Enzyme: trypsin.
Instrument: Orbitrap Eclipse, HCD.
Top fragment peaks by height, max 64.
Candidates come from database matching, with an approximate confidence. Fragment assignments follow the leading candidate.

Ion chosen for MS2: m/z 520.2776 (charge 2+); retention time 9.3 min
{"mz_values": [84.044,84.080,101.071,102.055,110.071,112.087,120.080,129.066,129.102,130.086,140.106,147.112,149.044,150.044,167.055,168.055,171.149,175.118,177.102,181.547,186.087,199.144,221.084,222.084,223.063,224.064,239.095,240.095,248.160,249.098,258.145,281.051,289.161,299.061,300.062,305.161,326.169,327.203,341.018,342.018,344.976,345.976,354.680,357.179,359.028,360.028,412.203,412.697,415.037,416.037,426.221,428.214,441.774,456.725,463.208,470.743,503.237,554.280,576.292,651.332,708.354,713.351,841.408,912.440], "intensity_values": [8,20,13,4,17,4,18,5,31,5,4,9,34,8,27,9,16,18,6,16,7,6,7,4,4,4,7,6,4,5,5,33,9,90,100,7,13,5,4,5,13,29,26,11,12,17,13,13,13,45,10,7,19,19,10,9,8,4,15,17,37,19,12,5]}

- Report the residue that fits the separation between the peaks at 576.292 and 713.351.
  The distance between the peaks is 137.059, which fits the residue mass of histidine (H), 137.059.

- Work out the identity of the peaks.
  y5	713.351
y1	175.118
immonium H	110.071
a2	171.149
y4	576.292
immonium Q	101.071
y6-NH3^2	412.697
y6	841.408
y5^2	357.179
y3	463.208
y7^2	470.743
immonium Q-NH3	84.044
b2	199.144
b3	327.203
immonium R-NH3	112.087

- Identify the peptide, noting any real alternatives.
  VVQHLC(cam)QR (99%)
Probable co-eluting peptide: GAGFGPQHNR, charge 2, m/z 520.75; its peaks: b2 129.066, b3 186.087, y2 289.161, y3 426.221, y4 554.280, y5 651.332, y6 708.354, y8 912.440